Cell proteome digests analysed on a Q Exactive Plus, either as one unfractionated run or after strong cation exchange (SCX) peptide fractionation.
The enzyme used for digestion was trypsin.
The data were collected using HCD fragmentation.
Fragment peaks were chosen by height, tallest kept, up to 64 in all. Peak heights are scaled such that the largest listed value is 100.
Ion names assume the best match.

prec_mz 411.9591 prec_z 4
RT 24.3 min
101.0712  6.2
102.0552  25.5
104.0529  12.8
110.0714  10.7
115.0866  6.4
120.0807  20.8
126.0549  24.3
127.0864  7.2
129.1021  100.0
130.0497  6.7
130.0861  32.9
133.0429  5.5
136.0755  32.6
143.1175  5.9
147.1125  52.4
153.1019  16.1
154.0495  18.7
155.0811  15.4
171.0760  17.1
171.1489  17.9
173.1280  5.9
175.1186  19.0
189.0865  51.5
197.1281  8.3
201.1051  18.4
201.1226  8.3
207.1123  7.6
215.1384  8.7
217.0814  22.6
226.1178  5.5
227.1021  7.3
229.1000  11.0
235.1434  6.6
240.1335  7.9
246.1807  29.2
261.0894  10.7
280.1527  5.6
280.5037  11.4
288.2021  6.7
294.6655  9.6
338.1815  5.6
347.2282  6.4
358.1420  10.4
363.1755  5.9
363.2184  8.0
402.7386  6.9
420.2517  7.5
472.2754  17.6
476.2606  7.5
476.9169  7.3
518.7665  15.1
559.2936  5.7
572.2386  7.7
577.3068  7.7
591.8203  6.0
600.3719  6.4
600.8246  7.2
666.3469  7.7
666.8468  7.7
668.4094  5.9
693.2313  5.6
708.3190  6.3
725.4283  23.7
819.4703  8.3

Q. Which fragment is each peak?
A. 147.1125 y1 +K, 246.1807 y2 +V, 472.2754 y4 +PE, 600.3719 y5 +K, 600.8246 y10^2, 666.3469 y11^2 +M, 476.9169 y12^3 +P, 217.0814 b2 +SE, 129.1021 y1-18, 130.0861 y1-17, 420.2517 y7-18^2, 591.8203 y10-18^2, 189.0865 a2, 358.1420 internal EPM, 572.2386 internal PMEVD, 102.0552 immonium E, 104.0529 immonium M, 666.8468 y11^2 iso1

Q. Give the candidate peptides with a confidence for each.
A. SEPMEVDEKKPEVK
Match confidence: firm, 99%

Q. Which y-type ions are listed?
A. y1, y2, y4, y5, y10, y11 and y12.

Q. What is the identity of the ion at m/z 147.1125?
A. m/z 147.1125 represents y1, namely the last residue (K), charge 1+.

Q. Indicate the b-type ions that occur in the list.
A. b2.